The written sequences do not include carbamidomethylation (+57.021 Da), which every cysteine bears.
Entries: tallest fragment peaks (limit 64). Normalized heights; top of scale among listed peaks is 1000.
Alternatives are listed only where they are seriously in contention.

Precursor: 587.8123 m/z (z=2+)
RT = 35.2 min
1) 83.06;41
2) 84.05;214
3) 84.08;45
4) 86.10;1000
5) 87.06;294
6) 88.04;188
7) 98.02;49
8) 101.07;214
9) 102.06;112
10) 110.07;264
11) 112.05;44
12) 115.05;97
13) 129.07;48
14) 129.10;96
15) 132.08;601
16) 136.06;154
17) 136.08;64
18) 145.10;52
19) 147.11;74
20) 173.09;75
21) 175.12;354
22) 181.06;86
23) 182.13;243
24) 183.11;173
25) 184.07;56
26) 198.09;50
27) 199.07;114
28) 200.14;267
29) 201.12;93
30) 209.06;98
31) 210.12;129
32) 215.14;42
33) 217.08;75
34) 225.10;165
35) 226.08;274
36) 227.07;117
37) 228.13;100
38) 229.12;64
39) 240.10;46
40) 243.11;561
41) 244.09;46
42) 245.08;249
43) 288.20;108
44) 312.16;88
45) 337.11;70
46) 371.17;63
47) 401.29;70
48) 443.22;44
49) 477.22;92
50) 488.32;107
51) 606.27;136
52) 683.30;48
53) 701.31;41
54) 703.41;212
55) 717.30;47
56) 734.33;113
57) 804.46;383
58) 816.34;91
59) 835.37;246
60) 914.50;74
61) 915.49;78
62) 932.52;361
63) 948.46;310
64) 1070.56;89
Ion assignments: 175.12 is y1 +R, 288.20 is y2 +I, 401.29 is y3 +L, 488.32 is y4 +S, 703.41 is y6 +NT, 804.46 is y7 +T, 932.52 is y8 +Q, 243.11 is b2 +NQ, 371.17 is b3 +Q, 914.50 is y8-H2O, 915.49 is y8-NH3, 225.10 is b2-H2O, 226.08 is b2-NH3, 87.06 is a1, 183.11 is internal SL-H2O, 201.12 is internal SL, 84.05 is imm. Q-NH3, 86.10 is imm. L/I, 101.07 is imm. Q
Leading candidate: NQQTNTSLIR
How sure: 0.99
Also possible: none found
Error: -0.1 ppm; Matched intensity: 48%; Backbone bonds with an ion: 7 of 9; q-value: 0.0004
Probable second peptide in the scan: QVLTQENGMR/2 at m/z 588.30, with 228.13 is b2, 477.22 is y4, 606.27 is y5, 734.33 is y6, 835.37 is y7, 948.46 is y8

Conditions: Digestion protease: trypsin. Spectra from Q Exactive.